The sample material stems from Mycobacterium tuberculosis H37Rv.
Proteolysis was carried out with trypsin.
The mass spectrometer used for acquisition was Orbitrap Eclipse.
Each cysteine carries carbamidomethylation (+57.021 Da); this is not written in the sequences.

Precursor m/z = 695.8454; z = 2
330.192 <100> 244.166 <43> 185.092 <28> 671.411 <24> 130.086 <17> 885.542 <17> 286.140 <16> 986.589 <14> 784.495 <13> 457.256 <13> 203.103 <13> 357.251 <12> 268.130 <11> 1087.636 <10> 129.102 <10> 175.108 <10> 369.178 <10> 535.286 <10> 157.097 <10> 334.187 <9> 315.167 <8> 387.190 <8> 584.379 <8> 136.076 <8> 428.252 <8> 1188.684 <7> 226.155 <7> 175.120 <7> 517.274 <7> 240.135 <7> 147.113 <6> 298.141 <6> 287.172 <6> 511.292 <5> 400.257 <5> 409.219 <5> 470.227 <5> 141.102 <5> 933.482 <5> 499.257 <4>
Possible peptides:
1. ALLTEM[+15.9949]NCPLGR	60%
2. another sequence or form	40%
Measured neutral mass: 1389.676 Da
Explained peaks:
330.192 <100> [unknown] 244.166 <43> [unknown] 185.092 <28> [unknown] 671.411 <24> [unknown] 130.086 <17> [unknown] 885.542 <17> [unknown] 286.140 <16> [unknown] 986.589 <14> [unknown] 784.495 <13> [unknown] 457.256 <13> [unknown] 203.103 <13> [unknown] 357.251 <12> [unknown] 268.130 <11> [unknown] 1087.636 <10> [unknown] 129.102 <10> [unknown] 175.108 <10> [unknown] 369.178 <10> [unknown] 535.286 <10> [unknown] 157.097 <10> [unknown] 334.187 <9> [unknown] 315.167 <8> [unknown] 387.190 <8> [unknown] 584.379 <8> [unknown] 136.076 <8> [unknown] 428.252 <8> [unknown] 1188.684 <7> [unknown] 226.155 <7> [unknown] 175.120 <7> [y1] 517.274 <7> [unknown] 240.135 <7> [unknown] 147.113 <6> [unknown] 298.141 <6> [unknown] 287.172 <6> [unknown] 511.292 <5> [unknown] 400.257 <5> [unknown] 409.219 <5> [unknown] 470.227 <5> [unknown] 141.102 <5> [unknown] 933.482 <5> [unknown] 499.257 <4> [unknown]
Likely also present: TTTTTTISGGILPK (2+), giving y1 147.113, b2 203.103, y2 244.166, y3 357.251, y6 584.379, y7 671.411, y8 784.495, y9 885.542, y10 986.589, y11 1087.636, y12 1188.684